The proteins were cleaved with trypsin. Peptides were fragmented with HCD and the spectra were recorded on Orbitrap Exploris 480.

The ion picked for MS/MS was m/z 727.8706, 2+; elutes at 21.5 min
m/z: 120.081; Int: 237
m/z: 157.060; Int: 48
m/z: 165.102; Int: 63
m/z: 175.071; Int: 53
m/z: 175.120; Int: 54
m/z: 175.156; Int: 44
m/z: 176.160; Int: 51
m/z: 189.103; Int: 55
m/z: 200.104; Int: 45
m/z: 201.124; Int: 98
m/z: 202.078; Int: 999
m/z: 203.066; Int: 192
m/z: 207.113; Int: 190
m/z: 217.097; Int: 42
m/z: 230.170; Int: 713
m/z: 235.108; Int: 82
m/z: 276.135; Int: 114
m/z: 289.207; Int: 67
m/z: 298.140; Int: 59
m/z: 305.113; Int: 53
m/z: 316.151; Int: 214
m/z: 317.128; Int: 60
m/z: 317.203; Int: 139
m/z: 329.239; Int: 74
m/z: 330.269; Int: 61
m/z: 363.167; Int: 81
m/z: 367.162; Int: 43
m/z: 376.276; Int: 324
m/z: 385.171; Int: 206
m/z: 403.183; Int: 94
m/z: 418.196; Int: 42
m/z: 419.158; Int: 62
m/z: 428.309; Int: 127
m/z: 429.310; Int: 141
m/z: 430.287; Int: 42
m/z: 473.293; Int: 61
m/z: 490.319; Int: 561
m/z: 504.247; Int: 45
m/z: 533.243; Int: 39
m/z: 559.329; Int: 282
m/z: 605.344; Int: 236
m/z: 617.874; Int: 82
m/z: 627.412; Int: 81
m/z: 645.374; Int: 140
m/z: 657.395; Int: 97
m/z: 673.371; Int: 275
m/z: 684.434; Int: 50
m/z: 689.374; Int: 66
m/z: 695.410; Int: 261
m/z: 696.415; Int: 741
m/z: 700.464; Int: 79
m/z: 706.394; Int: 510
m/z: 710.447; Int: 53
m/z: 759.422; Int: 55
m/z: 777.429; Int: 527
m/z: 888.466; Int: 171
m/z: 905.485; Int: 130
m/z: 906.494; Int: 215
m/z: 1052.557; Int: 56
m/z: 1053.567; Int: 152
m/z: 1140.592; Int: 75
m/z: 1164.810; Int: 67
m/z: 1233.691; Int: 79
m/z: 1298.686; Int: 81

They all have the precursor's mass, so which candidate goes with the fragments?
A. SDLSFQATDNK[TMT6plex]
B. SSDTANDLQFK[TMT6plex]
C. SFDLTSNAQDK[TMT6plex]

SDLSFQATDNK[TMT6plex] (A).

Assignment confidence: very strong
Matched peaks:
376.276,y1
490.319,y2
605.344,y3
706.394,y4
777.429,y5
905.485,y6
1052.557,y7
203.066,b2
316.151,b3
403.183,b4
473.293,y2-NH3
759.422,y5-H2O
888.466,y6-NH3
298.140,b3-H2O
385.171,b4-H2O
175.071,a2
363.167,int. SFQ
120.081,Imm-F
230.170,cleaved tag